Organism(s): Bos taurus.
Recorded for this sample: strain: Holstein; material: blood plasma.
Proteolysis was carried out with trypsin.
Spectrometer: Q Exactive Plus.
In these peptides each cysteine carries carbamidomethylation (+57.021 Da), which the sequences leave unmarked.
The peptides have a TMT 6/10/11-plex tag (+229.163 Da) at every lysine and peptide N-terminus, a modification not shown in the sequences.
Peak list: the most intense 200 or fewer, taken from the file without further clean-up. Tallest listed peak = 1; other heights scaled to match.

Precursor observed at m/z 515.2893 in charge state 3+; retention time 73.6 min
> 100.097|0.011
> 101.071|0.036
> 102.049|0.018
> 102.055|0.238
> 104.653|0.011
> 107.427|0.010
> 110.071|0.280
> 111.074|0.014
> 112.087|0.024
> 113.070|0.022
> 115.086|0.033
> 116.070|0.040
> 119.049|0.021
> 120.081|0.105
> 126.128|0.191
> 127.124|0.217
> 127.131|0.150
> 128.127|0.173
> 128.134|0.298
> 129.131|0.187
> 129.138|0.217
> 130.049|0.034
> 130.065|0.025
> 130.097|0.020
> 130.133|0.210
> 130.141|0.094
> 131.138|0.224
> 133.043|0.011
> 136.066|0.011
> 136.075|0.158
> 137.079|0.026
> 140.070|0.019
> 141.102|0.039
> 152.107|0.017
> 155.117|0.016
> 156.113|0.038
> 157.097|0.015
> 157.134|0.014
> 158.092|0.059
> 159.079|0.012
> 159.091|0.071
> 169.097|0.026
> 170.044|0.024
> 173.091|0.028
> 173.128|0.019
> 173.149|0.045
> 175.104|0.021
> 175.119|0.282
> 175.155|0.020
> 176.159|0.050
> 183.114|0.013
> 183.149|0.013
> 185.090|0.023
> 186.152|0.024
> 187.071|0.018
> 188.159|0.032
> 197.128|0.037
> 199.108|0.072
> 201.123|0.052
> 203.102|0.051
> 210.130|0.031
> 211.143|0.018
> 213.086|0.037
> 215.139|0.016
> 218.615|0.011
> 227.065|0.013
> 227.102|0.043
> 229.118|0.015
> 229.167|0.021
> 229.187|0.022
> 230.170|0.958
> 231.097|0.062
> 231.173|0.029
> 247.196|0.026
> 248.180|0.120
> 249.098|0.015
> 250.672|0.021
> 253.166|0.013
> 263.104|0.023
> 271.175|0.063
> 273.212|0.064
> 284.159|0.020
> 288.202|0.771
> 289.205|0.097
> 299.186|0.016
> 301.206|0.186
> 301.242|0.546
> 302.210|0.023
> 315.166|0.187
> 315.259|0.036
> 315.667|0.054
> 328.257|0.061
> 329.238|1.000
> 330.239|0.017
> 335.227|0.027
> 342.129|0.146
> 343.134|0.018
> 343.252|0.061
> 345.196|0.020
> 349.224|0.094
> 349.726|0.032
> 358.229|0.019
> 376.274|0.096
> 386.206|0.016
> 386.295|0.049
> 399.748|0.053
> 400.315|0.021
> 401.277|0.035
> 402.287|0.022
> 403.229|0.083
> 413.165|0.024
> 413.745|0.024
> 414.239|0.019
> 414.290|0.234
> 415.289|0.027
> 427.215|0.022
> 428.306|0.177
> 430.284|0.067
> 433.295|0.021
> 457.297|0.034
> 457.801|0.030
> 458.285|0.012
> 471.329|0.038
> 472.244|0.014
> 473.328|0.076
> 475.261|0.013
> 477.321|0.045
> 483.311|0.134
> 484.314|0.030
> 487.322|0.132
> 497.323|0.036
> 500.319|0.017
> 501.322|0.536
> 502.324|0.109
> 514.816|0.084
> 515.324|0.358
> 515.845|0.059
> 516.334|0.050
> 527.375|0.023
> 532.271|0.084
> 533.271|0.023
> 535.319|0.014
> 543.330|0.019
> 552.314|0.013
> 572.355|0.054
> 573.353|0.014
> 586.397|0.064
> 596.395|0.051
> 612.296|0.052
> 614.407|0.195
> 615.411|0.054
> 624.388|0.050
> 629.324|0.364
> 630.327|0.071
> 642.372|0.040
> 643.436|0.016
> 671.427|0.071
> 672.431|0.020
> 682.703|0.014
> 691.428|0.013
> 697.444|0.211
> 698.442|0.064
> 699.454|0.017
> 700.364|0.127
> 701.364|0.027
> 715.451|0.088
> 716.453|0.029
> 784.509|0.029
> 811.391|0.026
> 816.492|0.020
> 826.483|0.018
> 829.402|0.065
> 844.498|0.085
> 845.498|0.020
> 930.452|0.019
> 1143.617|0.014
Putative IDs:
1. ALSLTEAPEDLR 0.99
Mods: only the fixed ones | Formula: C64[13C]4H115N16[15N]O23 | Monoisotopic mass: 1542.8456 Da | Precursor mass error: +0.3 ppm | Explained intensity: 57% | Cleavages seen: 11 of 11 | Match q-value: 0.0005 | Residues whose order the peaks leave open: none
Peak assignments: 175.119 y1, 288.202 y2, 403.229 y3, 532.271 y4, 629.324 y5, 315.166 y5^2+, 700.364 y6, 829.402 y7, 930.452 y8, 301.206 b1, 414.290 b2, 501.322 b3, 614.407 b4, 715.451 b5, 844.498 b6, 158.092 y1-NH3, 271.175 y2-NH3, 386.206 y3-NH3, 612.296 y5-NH3, 811.391 y7-H2O, 483.311 b3-H2O, 596.395 b4-H2O, 697.444 b5-H2O, 826.483 b6-H2O, 273.212 a1, 386.295 a2, 473.328 a3, 342.129 int. PED, 413.165 int. APED, 102.055 imm E, 112.087 imm R-NH3, 230.170 intact tag, 126.128 tag reporter, 127.124 tag reporter, 127.131 tag reporter, 128.127 tag reporter, 128.134 tag reporter, 129.131 tag reporter, 129.138 tag reporter, 130.133 tag reporter, 130.141 tag reporter, 131.138 tag reporter, 231.173 intact tag isotope, 289.205 y2 isotope, 302.210 b1 isotope, 315.667 y5^2+ isotope, 343.134 int. PED isotope, 484.314 b3-H2O isotope, 502.324 b3 isotope, 533.271 y4 isotope, 615.411 b4 isotope, 630.327 y5 isotope, 698.442 b5-H2O isotope, 701.364 y6 isotope, 716.453 b5 isotope, 845.498 b6 isotope